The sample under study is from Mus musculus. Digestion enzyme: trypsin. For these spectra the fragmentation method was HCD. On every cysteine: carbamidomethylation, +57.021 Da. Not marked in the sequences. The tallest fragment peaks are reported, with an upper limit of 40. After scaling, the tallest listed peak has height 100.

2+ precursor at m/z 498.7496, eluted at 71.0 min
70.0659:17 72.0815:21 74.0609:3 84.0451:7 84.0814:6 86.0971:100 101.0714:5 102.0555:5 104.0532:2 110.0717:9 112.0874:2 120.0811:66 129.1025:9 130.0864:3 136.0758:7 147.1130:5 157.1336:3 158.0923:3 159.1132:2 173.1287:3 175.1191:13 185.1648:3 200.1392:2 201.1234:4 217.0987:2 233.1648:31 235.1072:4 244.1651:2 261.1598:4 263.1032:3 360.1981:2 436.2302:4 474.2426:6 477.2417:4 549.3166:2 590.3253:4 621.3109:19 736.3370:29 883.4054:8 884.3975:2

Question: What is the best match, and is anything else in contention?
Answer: LFDFNNAR (very high, 99%)

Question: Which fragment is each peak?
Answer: y1 at 175.12, y3 at 360.20, y4 at 474.24, y5 at 621.31, y6 at 736.34, y7 at 883.41, b2 at 261.16, y1-NH3 at 158.09, a2 at 233.16, int FD-CO at 235.11, int FD at 263.10, immonium L/I at 86.10, immonium R-NH3 at 112.09, immonium F at 120.08

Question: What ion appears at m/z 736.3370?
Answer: m/z 736.3370 corresponds to y6, i.e. the last 6 residues (DFNNAR), charge 1+.

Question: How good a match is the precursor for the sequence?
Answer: The error is +2.2 ppm relative to the theoretical m/z of 498.7485.